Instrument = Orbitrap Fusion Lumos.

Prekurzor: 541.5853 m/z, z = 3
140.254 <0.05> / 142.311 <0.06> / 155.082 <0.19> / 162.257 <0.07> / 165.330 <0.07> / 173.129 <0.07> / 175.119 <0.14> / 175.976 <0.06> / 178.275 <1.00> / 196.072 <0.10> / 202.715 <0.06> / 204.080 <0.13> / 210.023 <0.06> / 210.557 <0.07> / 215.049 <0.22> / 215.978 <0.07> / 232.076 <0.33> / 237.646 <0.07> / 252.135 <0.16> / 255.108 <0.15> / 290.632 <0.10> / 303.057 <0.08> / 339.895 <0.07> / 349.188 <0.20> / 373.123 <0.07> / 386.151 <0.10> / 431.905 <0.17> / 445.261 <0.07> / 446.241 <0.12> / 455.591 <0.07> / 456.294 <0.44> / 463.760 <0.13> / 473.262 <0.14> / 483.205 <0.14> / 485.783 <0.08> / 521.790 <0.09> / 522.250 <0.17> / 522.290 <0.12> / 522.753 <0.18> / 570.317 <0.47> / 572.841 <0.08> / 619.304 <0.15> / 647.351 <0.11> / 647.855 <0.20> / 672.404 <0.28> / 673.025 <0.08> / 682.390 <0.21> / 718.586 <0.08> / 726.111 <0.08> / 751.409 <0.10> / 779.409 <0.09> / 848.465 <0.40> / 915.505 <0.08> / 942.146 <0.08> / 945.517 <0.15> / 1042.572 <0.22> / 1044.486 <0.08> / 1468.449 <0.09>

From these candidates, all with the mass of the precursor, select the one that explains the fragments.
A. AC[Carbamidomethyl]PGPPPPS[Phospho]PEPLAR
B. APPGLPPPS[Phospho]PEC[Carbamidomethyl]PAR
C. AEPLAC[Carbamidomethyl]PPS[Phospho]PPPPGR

A, i.e. AC[Carbamidomethyl]PGPPPPS[Phospho]PEPLAR. Matched b and y ion counts: 8 for A, 1 for B and 1 for C.

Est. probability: 99%
Assignments:
ion	m/z
y11-H3PO4++	570.32
y4	456.29
y8-H3PO4	848.47
b2	232.08
y10-H3PO4	1042.57
y6	682.39
int. PGPP	349.19
int. PG	155.08
y9++ 13C	522.75
y9++	522.25
int. PGP	252.14
y9-H3PO4	945.52
y11++	619.30
y1	175.12
y9-H3PO4++	473.26
b5	483.21
a2	204.08
int. PGPPP	446.24
y13-H3PO4++	647.35
b4	386.15
y7-H3PO4	751.41
y10-H3PO4++	521.79